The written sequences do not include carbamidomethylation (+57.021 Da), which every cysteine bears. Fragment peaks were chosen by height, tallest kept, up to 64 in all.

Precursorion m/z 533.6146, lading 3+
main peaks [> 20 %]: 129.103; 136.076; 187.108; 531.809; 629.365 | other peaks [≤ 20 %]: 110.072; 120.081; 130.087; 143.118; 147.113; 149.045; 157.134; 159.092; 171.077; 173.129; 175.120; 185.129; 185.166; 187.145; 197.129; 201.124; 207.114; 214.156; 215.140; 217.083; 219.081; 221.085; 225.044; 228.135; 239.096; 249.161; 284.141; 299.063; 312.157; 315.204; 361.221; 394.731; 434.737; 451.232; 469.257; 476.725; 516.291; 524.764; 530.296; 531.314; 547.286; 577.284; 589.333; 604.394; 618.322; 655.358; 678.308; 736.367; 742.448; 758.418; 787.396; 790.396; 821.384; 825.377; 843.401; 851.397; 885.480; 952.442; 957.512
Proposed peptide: NNVKIEPWAAQNSK, 0.90
Mods: none | Monoisotopic mass: 1597.8213 Da | Error: +0.4 ppm | Matched intensity: 11% | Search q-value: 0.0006 | Measured neutral mass: 1597.822 Da
Peak assignments: 147.113 y1, 547.286 y5, 618.322 y6, 451.232 y8++, 129.103 y1-H2O, 130.087 y1-NH3, 159.092 imm W

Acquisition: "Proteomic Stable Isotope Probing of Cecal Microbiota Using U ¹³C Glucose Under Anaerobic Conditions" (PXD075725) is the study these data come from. Experimental condition: organism: mouse cecal microbiota; treatment: 100% U-13C glucose labelling; medium: deoxygenated M9 medium with 0.3 g/L sodium thioglycolate; setting: anaerobic incubation. The protease used was trypsin. Acquisition: HCD on Orbitrap Fusion Lumos.